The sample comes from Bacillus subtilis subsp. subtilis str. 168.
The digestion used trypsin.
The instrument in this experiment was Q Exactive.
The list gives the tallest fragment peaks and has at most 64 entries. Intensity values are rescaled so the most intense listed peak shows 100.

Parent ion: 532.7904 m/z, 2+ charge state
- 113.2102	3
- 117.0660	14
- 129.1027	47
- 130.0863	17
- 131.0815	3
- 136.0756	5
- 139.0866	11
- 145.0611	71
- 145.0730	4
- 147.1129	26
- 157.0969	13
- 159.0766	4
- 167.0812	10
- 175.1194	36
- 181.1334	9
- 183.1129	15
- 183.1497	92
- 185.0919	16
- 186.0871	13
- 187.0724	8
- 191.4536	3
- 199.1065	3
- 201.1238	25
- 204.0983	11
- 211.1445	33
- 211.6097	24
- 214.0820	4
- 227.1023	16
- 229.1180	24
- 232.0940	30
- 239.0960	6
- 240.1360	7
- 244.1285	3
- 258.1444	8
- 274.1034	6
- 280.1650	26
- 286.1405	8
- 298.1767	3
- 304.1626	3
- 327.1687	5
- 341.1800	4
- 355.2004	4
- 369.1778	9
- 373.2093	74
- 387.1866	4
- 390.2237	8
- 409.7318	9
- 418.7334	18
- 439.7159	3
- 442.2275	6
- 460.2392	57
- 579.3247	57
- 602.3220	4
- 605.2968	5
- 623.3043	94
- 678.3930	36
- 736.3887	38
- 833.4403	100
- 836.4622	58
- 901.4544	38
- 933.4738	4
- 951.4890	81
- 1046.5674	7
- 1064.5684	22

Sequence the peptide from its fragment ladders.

Precursor m/z 532.7904, charge 2+, neutral mass 1063.566 Da.

The y series is read from the C-terminus and starts from water plus a proton (19.018):
y1 175.1194: +156.1016 = R
y2 304.1626: +129.0432 = E
y4 579.3247: +275.1621 = a mass that would fit F + K
y5 678.3930: +99.0683 = V
y7 836.4622: +158.0692 = a mass that would fit A + S, or G + T
y8 951.4890: +115.0268 = D
What remains between the final y ion and the whole peptide (MH+)? 113.08 = L/I

b ladder, read from the N-terminal end, beginning with a proton (1.007):
b2 229.1180: +228.1107 = a mass that would fit D + L/I, or E + V, or M + P
b3 286.1405: +57.0225 = G
b4 387.1866: +101.0461 = T

Partial sequence: LDGTV[275.1621]ER. I and L are not distinguished.

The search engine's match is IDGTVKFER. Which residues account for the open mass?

275.1621: KF, 275.163 by calculation
Whole peptide: calculated 1063.566 Da, measured 1063.566.

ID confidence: 0.99
Ion assignments:
175.1194: y1
304.1626: y2
579.3247: y4
678.3930: y5
390.2237: y6(2+)
836.4622: y7
418.7334: y7(2+)
951.4890: y8
229.1180: b2
286.1405: b3
387.1866: b4
409.7318: y7-H2O(2+)
933.4738: y8-H2O
369.1778: b4-H2O
201.1238: a2
258.1444: a3
1064.5684: precursor
274.1034: internal DGT